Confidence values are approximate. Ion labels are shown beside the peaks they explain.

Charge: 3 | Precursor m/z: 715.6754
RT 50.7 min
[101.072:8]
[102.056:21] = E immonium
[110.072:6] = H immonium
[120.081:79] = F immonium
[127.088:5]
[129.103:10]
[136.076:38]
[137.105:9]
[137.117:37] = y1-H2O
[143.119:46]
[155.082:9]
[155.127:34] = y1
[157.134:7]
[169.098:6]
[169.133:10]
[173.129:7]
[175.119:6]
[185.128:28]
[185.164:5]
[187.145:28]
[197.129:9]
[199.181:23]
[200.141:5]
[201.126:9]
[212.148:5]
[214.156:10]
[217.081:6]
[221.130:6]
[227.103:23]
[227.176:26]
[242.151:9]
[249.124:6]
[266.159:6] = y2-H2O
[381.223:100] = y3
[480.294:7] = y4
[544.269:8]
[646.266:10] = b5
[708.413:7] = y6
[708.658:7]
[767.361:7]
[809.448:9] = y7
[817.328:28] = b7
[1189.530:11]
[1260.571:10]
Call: FHM(ox)VDGNVSGEFTDLVPEK(+8)
Estimated confidence: 0.90
Theoretical neutral mass: 2143.9976 Da | Explained intensity: 46% | Bond coverage: 7 of 18 | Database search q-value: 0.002 | Source protein: Activator of 90 kDa heat shock protein ATPase homolog 1 (AHSA1, O95433) | Precursor neutral mass: 2144.004 Da

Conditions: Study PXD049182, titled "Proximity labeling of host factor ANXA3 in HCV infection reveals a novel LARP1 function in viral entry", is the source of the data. Sample conditions: organism: Homo sapiens; hepatitis C virus; strain: Huh7.5; material: cell lysate streptavidin pull-down; extract: biotinylated proteins, streptavidin enrichment, in-gel trypsin digest. Cleaved with trypsin. Run on Q Exactive, fragmented with HCD.